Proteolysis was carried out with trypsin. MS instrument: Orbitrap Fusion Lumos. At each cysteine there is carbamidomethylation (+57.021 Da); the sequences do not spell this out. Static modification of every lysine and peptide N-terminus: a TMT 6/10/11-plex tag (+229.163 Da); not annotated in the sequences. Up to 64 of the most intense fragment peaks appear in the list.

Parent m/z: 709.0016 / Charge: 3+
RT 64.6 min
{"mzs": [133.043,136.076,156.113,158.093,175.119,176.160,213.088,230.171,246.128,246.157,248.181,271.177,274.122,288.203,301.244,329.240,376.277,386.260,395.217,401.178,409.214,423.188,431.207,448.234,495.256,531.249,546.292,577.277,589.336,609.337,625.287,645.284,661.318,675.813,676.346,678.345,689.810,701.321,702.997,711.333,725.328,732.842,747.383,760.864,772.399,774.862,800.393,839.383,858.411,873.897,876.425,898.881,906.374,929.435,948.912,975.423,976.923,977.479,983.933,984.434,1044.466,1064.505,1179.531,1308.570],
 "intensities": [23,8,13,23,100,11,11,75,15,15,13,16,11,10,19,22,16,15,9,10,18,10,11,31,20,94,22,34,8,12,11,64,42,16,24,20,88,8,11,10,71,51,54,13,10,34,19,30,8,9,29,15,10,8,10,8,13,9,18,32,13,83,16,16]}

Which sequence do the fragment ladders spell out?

The 3+ precursor at m/z 709.0016 corresponds to a neutral mass of 2123.983 Da.

Beginning at water plus a proton (19.018), read the y ions from the C-terminus:
y1 175.119: +156.101 = R
y2 288.203: +113.084 = L/I
y3 448.234: +160.031 = C(+57.02)
y4 577.277: +129.043 = E
y5 676.346: +99.069 = V
y6 747.383: +71.037 = A
y7 876.425: +129.042 = E
y8 977.479: +101.054 = T
y9 1064.505: +87.026 = S
y10 1179.531: +115.026 = D
y11 1308.570: +129.039 = E
Last y -> MH+ (whole peptide): 816.42 = a gap (residues unknown)

Beginning at a proton (1.007), read the b ions from the N-terminus:
b1 329.240: +328.233 = V with the terminal +229.16
b2 386.260: +57.020 = G
b3 546.292: +160.032 = C(+57.02)
b4 661.318: +115.026 = D

From b 661.318, y 1308.570 and the neutral mass: 156.11 = R

This spectrum was matched to VGCDREDSTEAVECLR, which has a computed mass of 2123.978 Da. Telling L from I takes more than these masses.

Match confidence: very high
Fragment assignments: {"133.043": "Imm-C(cam)", "158.093": "y1-NH3+", "175.119": "y1+", "230.171": "cleaved tag", "246.128": "int(CL-CO)", "271.177": "y2-NH3+", "274.122": "int(CL)", "288.203": "y2+", "301.244": "a1+", "329.240": "b1+", "386.260": "b2+", "401.178": "int(DRE)", "409.214": "b5++", "431.207": "y3-NH3+", "448.234": "y3+", "531.249": "b7++", "546.292": "b3+", "577.277": "y4+", "625.287": "b9++", "661.318": "b4+", "676.346": "y5+", "689.810": "b10++", "702.997": "parent-H2O+++", "725.328": "b11++", "732.842": "y12++", "747.383": "y6+", "774.862": "b12++", "800.393": "b5-NH3+", "839.383": "b13++", "858.411": "y7-H2O+", "876.425": "y7+", "898.881": "y15++", "929.435": "b6-NH3+", "977.479": "y8+", "1044.466": "b7-NH3+", "1064.505": "y9+", "1179.531": "y10+", "1308.570": "y11+"}